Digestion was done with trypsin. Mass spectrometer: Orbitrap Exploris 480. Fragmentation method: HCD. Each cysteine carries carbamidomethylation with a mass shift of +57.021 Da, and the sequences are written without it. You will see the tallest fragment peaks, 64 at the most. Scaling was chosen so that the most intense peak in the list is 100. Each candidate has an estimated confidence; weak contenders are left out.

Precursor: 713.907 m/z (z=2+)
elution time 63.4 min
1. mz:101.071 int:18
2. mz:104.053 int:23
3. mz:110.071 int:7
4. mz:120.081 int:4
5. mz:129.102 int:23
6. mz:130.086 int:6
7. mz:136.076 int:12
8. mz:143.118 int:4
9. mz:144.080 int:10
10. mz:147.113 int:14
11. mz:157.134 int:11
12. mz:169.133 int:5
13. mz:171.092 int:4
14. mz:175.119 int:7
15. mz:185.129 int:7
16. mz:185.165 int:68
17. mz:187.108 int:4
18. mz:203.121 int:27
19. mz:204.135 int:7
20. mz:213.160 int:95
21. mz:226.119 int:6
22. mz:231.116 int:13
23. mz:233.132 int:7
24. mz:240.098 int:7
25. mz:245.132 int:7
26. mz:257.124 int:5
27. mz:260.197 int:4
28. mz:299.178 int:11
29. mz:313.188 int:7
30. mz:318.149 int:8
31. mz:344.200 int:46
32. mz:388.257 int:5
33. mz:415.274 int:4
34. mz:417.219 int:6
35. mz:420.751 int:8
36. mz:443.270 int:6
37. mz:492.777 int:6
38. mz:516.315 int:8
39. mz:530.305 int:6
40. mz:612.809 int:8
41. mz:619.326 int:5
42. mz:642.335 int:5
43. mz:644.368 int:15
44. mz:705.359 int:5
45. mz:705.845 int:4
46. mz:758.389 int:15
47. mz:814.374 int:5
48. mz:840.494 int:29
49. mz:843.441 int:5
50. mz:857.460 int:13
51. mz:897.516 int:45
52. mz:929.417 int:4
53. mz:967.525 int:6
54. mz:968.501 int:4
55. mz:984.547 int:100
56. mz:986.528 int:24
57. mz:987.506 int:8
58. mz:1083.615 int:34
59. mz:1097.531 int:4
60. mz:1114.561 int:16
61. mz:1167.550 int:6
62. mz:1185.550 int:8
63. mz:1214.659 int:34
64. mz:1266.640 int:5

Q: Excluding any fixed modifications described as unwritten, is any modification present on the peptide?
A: No reportable modification.

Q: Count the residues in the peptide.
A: Residue count: 13.

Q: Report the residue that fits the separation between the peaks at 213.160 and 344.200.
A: Gap: 131.040 | Match: methionine (M) | Residue mass: 131.040

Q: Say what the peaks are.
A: 147.113: y1 +K; 260.197: y2 +L; 388.257: y3 +Q; 516.315: y4 +Q; 644.368: y5 +Q; 840.494: y7 +PV; 420.751: y7 2+; 897.516: y8 +G; 984.547: y9 +S; 492.777: y9 2+; 1083.615: y10 +V; 1214.659: y11 +M; 213.160: b2 +VI; 344.200: b3 +M; 443.270: b4 +V; 530.305: b5 +S; 129.102: y1-H2O; 130.086: y1-NH3; 967.525: y9-NH3; 185.165: a2; 415.274: a4; 187.108: VS internal; 203.121: MV-CO internal; 231.116: MV internal; 245.132: IM internal; 257.124: QQ internal; 318.149: MVS internal; 101.071: Imm-Q; 104.053: Imm-M

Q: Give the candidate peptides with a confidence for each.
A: VIMVSGPVQQQLK
Confidence: 0.99

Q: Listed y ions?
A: y1, y2, y3, y4, y5, y7, y8, y9, y10 and y11.

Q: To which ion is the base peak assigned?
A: Ion: y9. m/z: 984.547. Corresponds to the last 9 residues (SGPVQQQLK), charge 1+.

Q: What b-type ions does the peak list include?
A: b2, b3, b4 and b5.